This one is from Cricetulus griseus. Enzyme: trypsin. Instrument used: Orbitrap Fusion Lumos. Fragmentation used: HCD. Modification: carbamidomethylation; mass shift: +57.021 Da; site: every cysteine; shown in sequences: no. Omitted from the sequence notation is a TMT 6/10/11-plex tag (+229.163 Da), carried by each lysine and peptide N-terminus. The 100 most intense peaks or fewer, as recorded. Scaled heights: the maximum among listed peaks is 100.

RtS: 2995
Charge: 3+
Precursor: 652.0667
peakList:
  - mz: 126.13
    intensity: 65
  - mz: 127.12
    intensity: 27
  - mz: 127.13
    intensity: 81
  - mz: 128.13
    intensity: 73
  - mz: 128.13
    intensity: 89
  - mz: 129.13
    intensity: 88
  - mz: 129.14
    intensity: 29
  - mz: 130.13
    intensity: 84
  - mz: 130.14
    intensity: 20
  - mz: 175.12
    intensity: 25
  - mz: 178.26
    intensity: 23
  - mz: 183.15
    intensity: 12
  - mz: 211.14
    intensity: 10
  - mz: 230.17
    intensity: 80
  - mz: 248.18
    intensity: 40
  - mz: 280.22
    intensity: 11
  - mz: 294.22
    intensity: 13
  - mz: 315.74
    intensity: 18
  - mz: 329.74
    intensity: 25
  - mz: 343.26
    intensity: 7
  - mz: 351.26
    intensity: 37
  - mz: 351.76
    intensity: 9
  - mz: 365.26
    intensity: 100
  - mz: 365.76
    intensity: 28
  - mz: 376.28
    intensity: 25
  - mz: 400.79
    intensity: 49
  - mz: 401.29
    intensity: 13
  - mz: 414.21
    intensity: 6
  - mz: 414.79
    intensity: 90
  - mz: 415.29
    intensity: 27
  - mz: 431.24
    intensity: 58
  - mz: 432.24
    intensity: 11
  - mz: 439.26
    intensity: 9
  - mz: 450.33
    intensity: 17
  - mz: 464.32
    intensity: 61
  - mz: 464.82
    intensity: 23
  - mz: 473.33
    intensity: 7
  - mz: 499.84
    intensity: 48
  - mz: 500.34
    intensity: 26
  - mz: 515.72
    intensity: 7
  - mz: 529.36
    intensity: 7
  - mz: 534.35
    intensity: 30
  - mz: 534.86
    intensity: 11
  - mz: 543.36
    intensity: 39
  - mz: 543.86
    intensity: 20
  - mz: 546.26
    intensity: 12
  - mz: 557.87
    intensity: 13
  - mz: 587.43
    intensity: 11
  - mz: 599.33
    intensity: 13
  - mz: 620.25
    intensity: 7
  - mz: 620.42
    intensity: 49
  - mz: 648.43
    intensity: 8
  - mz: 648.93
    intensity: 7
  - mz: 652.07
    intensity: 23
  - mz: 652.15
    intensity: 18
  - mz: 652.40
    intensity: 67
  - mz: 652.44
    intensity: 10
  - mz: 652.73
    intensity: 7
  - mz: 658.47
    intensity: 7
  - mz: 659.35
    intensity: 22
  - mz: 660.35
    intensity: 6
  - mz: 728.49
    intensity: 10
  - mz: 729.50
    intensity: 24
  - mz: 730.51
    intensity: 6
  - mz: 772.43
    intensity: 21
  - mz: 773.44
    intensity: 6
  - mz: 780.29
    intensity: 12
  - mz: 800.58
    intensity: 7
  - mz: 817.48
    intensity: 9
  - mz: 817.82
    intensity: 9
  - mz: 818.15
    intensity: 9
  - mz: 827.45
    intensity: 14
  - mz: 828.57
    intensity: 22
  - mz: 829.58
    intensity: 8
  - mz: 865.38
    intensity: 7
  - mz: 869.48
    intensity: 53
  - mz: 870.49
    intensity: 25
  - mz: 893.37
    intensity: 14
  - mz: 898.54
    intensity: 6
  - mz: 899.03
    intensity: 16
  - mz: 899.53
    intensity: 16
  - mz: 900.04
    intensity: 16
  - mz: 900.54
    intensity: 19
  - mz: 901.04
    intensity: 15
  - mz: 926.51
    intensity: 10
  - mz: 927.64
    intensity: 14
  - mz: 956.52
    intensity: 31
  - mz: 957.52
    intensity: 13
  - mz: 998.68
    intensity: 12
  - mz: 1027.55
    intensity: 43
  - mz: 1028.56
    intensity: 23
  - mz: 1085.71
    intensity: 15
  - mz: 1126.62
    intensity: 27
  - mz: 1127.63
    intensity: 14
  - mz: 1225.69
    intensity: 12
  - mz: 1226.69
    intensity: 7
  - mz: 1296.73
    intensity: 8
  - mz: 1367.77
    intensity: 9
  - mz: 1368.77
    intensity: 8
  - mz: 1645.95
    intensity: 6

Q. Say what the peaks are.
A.
b3++	365.26
b4++	414.79
reporter	128.13
reporter	129.13
reporter	130.13
reporter	127.13
intact tag	230.17
reporter	128.13
reporter	126.13
b5++	464.32
y3+	431.24
y7+	869.48
b6++	499.84
y9+	1027.55
b7++	543.36
y8+	956.52
b7-H2O++	534.35
reporter	129.14
b3++ isotope	365.76
y10+	1126.62
b4++ isotope	415.29
reporter	127.12
b6++ isotope	500.34
y7+ isotope	870.49
b2++	329.74
y1+	175.12
b3+	729.50
prec+++	652.07
y9+ isotope	1028.56
b5++ isotope	464.82
b4+	828.57
y5+	659.35
y6+	772.43
reporter	130.14
b7++ isotope	543.86
b7+	1085.71
y10+ isotope	1127.63
b5+	927.64
y8+ isotope	957.52
b1++	294.22
internal-PL-CO	183.15
b6+	998.68
y4+	546.26
y11+	1225.69
b7-H2O++ isotope	534.86
b1+	587.43
y3+ isotope	432.24
internal-PL	211.14
y13+	1367.77
internal-PLLD	439.26
b9++	648.43
y12+	1296.73
y13+ isotope	1368.77
b4+ isotope	829.58
b9++ isotope	648.93
a4+	800.58
b2+	658.47
y11+ isotope	1226.69
y6+ isotope	773.44
b3+ isotope	730.51
y3-NH3+	414.21
y5+ isotope	660.35

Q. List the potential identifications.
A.
1. KAAVVASPLLDQQR - 99%

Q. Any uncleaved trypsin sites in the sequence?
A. Missed cleavages: 1; C-terminal to K1.

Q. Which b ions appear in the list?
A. b1, b2, b3, b4, b5, b6, b7 and b9.